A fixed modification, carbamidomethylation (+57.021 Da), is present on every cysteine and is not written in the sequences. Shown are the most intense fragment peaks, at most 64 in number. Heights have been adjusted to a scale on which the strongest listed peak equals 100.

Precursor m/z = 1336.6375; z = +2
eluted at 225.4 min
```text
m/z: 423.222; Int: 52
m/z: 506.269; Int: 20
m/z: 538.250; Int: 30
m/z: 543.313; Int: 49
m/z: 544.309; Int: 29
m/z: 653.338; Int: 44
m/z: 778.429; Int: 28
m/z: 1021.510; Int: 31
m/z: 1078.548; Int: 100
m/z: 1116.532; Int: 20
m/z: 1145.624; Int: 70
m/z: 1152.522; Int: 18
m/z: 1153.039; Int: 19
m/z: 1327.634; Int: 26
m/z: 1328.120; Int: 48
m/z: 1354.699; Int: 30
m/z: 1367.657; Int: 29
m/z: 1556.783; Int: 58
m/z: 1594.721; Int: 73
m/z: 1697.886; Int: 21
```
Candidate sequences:
#1 APTVHFYNWSDYIGPTTLADFEK (confidence 90%)
Chemical formula: C126H174N28O37
Calculated mass: 2671.2595 Da
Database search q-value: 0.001
Source protein: Spermidine/putrescine ABC transporter-periplasmic subunit (spuE, Q88CK0)
Observed mass: 2671.260 Da
Specificity: one end was not made by the enzyme
Stretches of unproven order: A1-V4, Y7-W9, S10-D11, Y12-I13, P15-A19, F21-K23
Fragment annotation:
- y_10, 1078.548
- b_13, 1594.721
- y_3, 423.222
- prec-NH3++, 1328.120
- b_6, 653.338
- y_9, 1021.510
- y_12, 1354.699
- y_4, 538.250
- prec-H2O++, 1327.634
- b_5, 506.269
- b_9, 1116.532
- y_19++, 1152.522

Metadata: This sample is of Pseudomonas putida KT2440 origin. Recorded for this sample: strain: PaW85 (KT2440 isogenic); material: whole cells; genotype: truA deletion; medium: M9 glucose + casamino acids; time: mid-log phase. The sample was digested using trypsin. Instrument | LTQ Orbitrap XL.